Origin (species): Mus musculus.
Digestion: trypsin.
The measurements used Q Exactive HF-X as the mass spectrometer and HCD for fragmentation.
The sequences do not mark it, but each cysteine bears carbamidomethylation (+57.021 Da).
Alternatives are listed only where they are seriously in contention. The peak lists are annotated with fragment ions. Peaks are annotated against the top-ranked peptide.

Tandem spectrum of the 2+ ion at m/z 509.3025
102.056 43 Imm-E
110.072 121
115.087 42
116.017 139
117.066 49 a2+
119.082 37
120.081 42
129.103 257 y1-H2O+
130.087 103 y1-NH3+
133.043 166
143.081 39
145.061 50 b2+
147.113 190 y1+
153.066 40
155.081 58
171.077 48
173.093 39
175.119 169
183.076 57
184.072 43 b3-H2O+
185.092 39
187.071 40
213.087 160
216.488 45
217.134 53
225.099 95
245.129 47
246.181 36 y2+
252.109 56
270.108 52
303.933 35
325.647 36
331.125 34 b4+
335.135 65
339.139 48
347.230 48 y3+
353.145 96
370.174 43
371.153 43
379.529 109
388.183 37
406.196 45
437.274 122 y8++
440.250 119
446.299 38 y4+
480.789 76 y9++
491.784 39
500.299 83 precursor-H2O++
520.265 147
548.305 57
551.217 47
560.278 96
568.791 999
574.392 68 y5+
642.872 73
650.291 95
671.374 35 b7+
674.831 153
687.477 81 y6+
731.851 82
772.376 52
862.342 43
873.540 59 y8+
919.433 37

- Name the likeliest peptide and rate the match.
  GSGELKVTVK
Estimated confidence: 99%

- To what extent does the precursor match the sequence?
  Calculated m/z: 509.3006; error: +3.8 ppm.